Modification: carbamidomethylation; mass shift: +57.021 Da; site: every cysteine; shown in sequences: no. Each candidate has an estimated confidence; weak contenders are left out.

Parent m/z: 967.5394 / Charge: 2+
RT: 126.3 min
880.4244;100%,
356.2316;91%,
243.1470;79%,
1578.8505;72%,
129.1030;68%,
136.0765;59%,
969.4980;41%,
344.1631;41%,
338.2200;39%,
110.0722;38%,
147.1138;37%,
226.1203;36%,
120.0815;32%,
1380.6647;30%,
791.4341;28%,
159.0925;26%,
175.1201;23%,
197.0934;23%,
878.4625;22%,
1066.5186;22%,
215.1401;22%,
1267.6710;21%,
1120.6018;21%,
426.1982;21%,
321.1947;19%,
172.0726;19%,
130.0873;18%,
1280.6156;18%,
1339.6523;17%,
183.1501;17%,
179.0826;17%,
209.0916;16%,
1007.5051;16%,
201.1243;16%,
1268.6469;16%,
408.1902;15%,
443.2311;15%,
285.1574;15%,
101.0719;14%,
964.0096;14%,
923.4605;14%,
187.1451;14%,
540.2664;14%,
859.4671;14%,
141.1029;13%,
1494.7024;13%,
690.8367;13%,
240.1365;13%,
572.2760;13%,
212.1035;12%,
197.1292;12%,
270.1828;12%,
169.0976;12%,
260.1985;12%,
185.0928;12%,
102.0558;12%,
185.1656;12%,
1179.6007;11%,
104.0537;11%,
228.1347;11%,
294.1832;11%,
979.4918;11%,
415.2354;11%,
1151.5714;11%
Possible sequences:
1) NKLPTLFIESPSAFEIK | 0.99
Chemical formula: C91H144N20O26
Calculated mass: 1933.0561 Da
Matched intensity: 39%
Bond coverage: 9 of 16
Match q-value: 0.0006
Protein match: ATP-dependent permease (ADP1, A0A1D8PT53)
Position in protein: 722-738
Species: Candida albicans
Fragment annotation: y1 147.1138 | y2 260.1985 | y7 791.4341 | y8 878.4625 | y9 1007.5051 | y10 1120.6018 | y11 1267.6710 | y14 1578.8505 | b2 243.1470 | b3 356.2316 | y1-H2O 129.1030 | y1-NH3 130.0873 | b2-NH3 226.1203 | b3-H2O 338.2200 | imm E 102.0558 | imm F 120.0815

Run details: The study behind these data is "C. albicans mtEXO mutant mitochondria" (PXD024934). This sample is of Candida albicans origin. Experimental condition: material: isolated mitochondria; extract: FASP trypsin digest. The peptides result from digestion with trypsin. These are HCD spectra acquired on LTQ Orbitrap Elite.